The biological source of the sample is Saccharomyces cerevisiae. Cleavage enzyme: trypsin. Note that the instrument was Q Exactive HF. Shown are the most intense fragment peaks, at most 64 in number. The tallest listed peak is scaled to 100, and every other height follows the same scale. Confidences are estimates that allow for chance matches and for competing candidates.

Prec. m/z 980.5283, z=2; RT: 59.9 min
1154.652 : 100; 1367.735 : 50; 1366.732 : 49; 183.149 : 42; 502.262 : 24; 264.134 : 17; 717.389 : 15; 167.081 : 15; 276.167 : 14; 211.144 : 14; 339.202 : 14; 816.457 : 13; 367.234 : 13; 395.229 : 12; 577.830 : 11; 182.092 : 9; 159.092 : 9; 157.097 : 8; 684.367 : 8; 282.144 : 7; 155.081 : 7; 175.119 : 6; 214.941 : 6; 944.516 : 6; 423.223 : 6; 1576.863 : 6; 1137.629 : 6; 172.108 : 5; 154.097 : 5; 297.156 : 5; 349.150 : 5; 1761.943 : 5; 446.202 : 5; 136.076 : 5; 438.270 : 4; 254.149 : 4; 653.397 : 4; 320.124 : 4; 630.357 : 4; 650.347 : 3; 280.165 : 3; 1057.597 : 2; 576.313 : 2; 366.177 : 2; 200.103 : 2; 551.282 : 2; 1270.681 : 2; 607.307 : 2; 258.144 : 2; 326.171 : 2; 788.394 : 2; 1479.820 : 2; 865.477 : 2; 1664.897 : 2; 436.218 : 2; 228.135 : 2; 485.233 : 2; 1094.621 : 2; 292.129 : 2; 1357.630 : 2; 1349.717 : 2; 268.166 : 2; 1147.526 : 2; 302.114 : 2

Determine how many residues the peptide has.
It has 18 residues.

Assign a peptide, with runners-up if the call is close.
QAPSPIPDPLQVSKPETR (prob. 99%)

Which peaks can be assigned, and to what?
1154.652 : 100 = y10; 1367.735 : 50 = y12+i; 1366.732 : 49 = y12; 183.149 : 42 = int PI-CO; 502.262 : 24 = y4; 264.134 : 17 = int PSP-H2O; 717.389 : 15 = y6; 167.081 : 15 = n/a; 276.167 : 14 = y2; 211.144 : 14 = int PI; 339.202 : 14 = int PLQ; 816.457 : 13 = y7; 367.234 : 13 = n/a; 395.229 : 12 = int PSPI; 577.830 : 11 = y10^2; 182.092 : 9 = b2-H2O; 159.092 : 9 = n/a; 157.097 : 8 = n/a; 684.367 : 8 = n/a; 282.144 : 7 = int PSP; 155.081 : 7 = n/a; 175.119 : 6 = y1; 214.941 : 6 = n/a; 944.516 : 6 = y8; 423.223 : 6 = int PIPD; 1576.863 : 6 = y14; 1137.629 : 6 = y10-NH3; 172.108 : 5 = a2; 154.097 : 5 = n/a; 297.156 : 5 = b3; 349.150 : 5 = n/a; 1761.943 : 5 = n/a; 446.202 : 5 = n/a; 136.076 : 5 = n/a; 438.270 : 4 = int PLQV; 254.149 : 4 = n/a; 653.397 : 4 = int PLQVSK; 320.124 : 4 = n/a; 630.357 : 4 = y5; 650.347 : 3 = int PDPLQV; 280.165 : 3 = n/a; 1057.597 : 2 = y9; 576.313 : 2 = b6-H2O; 366.177 : 2 = b4-H2O; 200.103 : 2 = b2; 551.282 : 2 = int PDPLQ; 1270.681 : 2 = n/a; 607.307 : 2 = int PSPIPD; 258.144 : 2 = n/a; 326.171 : 2 = int IPD; 788.394 : 2 = b8-H2O; 1479.820 : 2 = y13; 865.477 : 2 = n/a; 1664.897 : 2 = n/a; 436.218 : 2 = n/a; 228.135 : 2 = int QV; 485.233 : 2 = y4-NH3; 1094.621 : 2 = n/a; 292.129 : 2 = n/a; 1357.630 : 2 = n/a; 1349.717 : 2 = y12-NH3; 268.166 : 2 = n/a; 1147.526 : 2 = n/a; 302.114 : 2 = n/a